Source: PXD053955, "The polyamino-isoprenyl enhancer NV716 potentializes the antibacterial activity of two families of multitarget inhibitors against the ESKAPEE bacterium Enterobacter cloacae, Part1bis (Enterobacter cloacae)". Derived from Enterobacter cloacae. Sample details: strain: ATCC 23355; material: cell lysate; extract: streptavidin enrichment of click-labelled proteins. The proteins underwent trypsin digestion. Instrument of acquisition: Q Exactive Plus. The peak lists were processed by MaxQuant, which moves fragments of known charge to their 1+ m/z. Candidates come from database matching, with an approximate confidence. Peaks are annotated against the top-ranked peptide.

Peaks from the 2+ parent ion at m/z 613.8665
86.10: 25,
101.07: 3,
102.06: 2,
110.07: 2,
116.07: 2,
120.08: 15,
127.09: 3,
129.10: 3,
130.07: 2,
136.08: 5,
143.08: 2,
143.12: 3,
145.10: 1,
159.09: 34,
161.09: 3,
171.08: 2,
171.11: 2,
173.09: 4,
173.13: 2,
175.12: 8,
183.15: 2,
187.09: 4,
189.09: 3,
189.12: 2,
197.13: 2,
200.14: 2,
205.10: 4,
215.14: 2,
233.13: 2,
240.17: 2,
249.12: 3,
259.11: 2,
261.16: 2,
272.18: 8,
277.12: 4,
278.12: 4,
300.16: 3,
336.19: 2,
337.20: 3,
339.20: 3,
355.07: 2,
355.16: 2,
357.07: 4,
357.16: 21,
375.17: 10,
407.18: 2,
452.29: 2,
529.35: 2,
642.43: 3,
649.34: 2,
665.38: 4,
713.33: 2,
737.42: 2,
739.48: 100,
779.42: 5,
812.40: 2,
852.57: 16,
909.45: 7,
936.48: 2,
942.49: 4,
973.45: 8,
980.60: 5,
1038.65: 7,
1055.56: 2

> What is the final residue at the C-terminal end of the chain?
That is arginine (R).

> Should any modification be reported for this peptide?
None.

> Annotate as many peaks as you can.
86.10 immonium L/I | 101.07 immonium Q | 159.09 immonium W | 161.09 a2 | 171.08 b2-H2O | 175.12 y1 | 189.09 b2 | 339.20 internal PLQ | 357.16 b3-H2O | 375.17 b3 | 452.29 internal LPLQ | 529.35 y4 | 642.43 y5 | 739.48 y6 | 852.57 y7 | 1038.65 y8

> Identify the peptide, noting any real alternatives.
STWLPLQILR (confidence 0.99)

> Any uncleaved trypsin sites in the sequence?
Count: 0.

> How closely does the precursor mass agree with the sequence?
With a calculated m/z of 613.8664, the error comes to +0.1 ppm.

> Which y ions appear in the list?
y1, y4, y5, y6, y7 and y8.

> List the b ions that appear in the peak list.
b2 and b3.